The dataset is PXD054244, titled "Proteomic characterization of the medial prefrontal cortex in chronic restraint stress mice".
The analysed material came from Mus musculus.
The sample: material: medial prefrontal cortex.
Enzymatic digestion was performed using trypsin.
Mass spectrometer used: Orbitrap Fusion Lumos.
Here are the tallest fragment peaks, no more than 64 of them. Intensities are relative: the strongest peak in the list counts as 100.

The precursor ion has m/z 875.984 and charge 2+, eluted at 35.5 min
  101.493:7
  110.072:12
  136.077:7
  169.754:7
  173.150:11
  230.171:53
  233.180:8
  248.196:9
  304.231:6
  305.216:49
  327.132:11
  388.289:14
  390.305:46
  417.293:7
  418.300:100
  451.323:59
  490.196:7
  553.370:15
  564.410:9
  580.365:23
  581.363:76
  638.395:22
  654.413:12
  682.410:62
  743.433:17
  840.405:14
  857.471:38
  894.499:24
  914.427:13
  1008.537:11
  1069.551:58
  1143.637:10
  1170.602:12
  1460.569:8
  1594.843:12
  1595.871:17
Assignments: y1 at 451.323; y2 at 580.365; y3 at 743.433; y4 at 857.471; y6 at 1069.551; y7 at 1170.602; b1 at 418.300; b2 at 581.363; b3 at 682.410; b5 at 894.499; b6 at 1008.537; a1 at 390.305; a2 at 553.370; a3 at 654.413; internal PDN at 327.132; internal PDNY at 490.196; Imm-Y at 136.077; cleaved tag at 305.216
Match: (tmtpro)-LYTPDNYEK(tmtpro) - confident
Modifications: a TMTpro tag on the N-terminus and a TMTpro tag on K9; Theoretical neutral mass: 1749.9434 Da; Matched intensity: 72%; Bond coverage: 7 of 8; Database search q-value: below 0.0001; Protein match: Prickle-like protein 1 (Prickle1, Q3U5C7); Observed mass: 1749.953 Da